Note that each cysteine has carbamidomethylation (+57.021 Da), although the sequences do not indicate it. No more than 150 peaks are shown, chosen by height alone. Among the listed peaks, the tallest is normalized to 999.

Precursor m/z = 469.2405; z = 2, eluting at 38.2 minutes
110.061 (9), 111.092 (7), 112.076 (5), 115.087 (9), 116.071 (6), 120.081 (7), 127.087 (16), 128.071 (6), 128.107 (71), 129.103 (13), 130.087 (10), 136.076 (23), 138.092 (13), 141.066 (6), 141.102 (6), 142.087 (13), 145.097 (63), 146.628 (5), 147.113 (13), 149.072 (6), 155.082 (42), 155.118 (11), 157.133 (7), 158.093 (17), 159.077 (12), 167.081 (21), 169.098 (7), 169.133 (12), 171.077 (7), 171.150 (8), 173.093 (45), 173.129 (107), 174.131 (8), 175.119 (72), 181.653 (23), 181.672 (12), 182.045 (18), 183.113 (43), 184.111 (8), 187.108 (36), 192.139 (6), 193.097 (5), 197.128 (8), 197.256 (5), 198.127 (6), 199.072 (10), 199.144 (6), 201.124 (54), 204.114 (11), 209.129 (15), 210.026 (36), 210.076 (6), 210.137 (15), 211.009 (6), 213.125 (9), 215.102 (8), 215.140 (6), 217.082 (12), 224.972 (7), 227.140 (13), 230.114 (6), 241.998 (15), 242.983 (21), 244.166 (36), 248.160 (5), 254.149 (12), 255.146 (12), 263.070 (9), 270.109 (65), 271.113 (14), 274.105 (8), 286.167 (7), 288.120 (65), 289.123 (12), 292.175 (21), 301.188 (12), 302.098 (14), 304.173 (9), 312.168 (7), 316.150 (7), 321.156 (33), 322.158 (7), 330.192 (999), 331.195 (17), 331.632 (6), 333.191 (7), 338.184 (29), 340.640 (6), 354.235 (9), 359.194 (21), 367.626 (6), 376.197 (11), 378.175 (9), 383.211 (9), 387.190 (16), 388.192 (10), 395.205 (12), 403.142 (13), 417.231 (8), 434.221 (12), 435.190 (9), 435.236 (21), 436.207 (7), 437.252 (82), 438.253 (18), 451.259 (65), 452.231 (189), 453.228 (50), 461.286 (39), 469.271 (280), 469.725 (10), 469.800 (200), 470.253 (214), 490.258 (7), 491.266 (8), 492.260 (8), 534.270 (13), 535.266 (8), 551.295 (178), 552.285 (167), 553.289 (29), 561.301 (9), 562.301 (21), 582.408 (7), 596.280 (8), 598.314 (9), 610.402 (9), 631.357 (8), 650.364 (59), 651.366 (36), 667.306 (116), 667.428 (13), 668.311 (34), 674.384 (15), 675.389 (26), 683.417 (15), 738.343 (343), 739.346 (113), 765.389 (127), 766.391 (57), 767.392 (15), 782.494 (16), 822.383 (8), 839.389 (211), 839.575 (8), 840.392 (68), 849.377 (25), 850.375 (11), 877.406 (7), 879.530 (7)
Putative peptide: ATDVVGGYR (confidence 99%)
Formula: C40H64N12O14
Monoisotopic mass: 936.4665 Da
Intensity explained: 22%
Cleavages seen: 7 of 8
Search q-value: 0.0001
Protein's organism: Mycobacterium tuberculosis
Matched peaks:
175.119 → y1 +R
338.184 → y2 +Y
395.205 → y3 +G
452.231 → y4 +G
551.295 → y5 +V
650.364 → y6 +V
765.389 → y7 +D
173.093 → b2 +AT
288.120 → b3 +D
387.190 → b4 +V
158.093 → y1-NH3
321.156 → y2-NH3
378.175 → y3-NH3
534.270 → y5-NH3
155.082 → b2-H2O
270.109 → b3-H2O
145.097 → a2
359.194 → a4
316.150 → int TDV
136.076 → immonium Y
271.113 → b3-H2O 13C
289.123 → b3 13C
322.158 → y2-NH3 13C
651.366 → y6 13C
766.391 → y7 13C
767.392 → y7 13C2
Apparently also in the isolation window: VTADDVYR/2 at m/z 469.73, with b2 201.124, y3 437.252, y5 667.306, y6 738.343, y7 839.389

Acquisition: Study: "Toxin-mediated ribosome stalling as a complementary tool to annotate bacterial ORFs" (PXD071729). Organism of origin: Mycobacterium tuberculosis H37Rv. Protein digestion was performed with trypsin. MS used: Orbitrap Eclipse.